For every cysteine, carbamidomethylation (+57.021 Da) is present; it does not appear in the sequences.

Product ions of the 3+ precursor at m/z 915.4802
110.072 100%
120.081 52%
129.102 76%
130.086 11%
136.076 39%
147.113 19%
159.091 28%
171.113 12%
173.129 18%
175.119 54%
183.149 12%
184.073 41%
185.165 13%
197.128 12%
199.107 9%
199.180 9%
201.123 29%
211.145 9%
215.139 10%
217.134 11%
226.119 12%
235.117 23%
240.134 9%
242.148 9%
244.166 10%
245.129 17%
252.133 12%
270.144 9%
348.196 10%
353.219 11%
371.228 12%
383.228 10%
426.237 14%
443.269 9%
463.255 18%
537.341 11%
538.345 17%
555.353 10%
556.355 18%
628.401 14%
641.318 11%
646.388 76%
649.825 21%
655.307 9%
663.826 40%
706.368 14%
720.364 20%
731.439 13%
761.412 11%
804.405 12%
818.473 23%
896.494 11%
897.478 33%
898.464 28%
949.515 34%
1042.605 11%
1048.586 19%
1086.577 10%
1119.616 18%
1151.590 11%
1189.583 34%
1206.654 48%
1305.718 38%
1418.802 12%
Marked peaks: 175.119 (y1), 731.439 (y7), 818.473 (y8), 949.515 (y9), 1048.586 (y10), 1119.616 (y11), 1206.654 (y12), 1305.718 (y13), 1418.802 (y14), 1151.590 (y22^2), 1189.583 (b11), 663.826 (b12^2), 720.364 (b13^2), 898.464 (b17^2), 426.237 (b4-17), 655.307 (b12-17^2), 804.405 (b15-18^2), 171.113 (AV internal), 173.129 (LS-28 internal), 201.123 (LS internal), 371.228 (LVSA internal), 110.072 (immonium H), 136.076 (immonium Y)
Possible sequences:
#1 KLSNPSYGDLNHLVSAVMSGVTVSLR [probable, 90%]
Intensity explained: 46% | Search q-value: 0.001 | Taxon: Neurospora crassa | Neutral mass: 2743.419 Da | Specificity: one end was not made by the enzyme

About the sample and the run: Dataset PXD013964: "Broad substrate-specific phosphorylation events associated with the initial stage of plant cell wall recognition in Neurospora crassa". Sample from Neurospora crassa. The sample: strain: FGSC 2489; genotype: wild type; medium: Vogel's salts, pre-grown on 2% sucrose; treatment: glucomannodextrins; dose: 2 mM; time: 2 minute. Digestion protease: trypsin. The spectra were recorded on Q Exactive.